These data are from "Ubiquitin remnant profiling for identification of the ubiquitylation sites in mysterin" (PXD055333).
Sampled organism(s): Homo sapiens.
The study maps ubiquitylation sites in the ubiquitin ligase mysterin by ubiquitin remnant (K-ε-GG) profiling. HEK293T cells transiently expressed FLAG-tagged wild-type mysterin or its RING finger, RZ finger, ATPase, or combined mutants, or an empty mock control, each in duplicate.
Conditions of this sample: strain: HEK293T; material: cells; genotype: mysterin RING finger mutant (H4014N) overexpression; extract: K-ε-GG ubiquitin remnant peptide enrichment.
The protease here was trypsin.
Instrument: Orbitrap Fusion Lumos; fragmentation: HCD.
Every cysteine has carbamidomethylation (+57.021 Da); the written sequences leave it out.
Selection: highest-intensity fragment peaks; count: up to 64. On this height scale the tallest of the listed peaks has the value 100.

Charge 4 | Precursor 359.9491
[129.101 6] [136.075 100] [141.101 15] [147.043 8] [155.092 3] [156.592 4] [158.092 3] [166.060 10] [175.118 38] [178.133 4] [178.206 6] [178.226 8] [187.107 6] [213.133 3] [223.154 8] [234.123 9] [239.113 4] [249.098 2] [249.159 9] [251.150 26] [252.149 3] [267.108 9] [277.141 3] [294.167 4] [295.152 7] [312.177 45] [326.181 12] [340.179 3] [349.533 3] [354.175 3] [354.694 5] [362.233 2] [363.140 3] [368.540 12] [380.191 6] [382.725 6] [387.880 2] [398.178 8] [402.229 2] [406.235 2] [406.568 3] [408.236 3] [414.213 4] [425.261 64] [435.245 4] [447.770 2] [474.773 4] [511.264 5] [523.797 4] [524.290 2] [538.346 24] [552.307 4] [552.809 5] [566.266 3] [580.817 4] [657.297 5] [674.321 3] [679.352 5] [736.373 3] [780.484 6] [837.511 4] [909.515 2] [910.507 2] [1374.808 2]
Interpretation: YLHENK(+114.04)IIHR - 0.99
PTMs: a diglycine remnant of ubiquitin on K6; Monoisotopic mass: 1435.7684 Da; Bond coverage: 8 of 9; Source protein: Inhibitor of nuclear factor kappa-B kinase subunit alpha (CHUK, O15111); Location: 134-143; Species: Homo sapiens; Observed mass: 1435.767 Da
Marked peaks:
[129.101 6](?) [136.075 100](Imm-Y) [141.101 15](?) [147.043 8](?) [155.092 3](?) [156.592 4](y2(2+)) [158.092 3](y1-17) [166.060 10](?) [175.118 38](y1) [178.133 4](?) [178.206 6](?) [178.226 8](?) [187.107 6](?) [213.133 3](y3(2+)) [223.154 8](int. LH-28) [234.123 9](?) [239.113 4](int. HE-28) [249.098 2](int. HE-18) [249.159 9](a2) [251.150 26](int. LH) [252.149 3](?) [267.108 9](int. HE) [277.141 3](?) [294.167 4](y2-18) [295.152 7](y2-17) [312.177 45](y2) [326.181 12](?) [340.179 3](?) [349.533 3](?) [354.175 3](?) [354.694 5](?) [362.233 2](?) [363.140 3](?) [368.540 12](?) [380.191 6](int. LHE) [382.725 6](?) [387.880 2](?) [398.178 8](?) [402.229 2](?) [406.235 2](?) [406.568 3](?) [408.236 3](y3-17) [414.213 4](b3) [425.261 64](y3) [435.245 4](?) [447.770 2](y6(2+)) [474.773 4](?) [511.264 5](?) [523.797 4](?) [524.290 2](?) [538.346 24](y4) [552.307 4](?) [552.809 5](?) [566.266 3](?) [580.817 4](y8(2+)) [657.297 5](b5) [674.321 3](?) [679.352 5](?) [736.373 3](?) [780.484 6](y5) [837.511 4](?) [909.515 2](?) [910.507 2](?) [1374.808 2](?)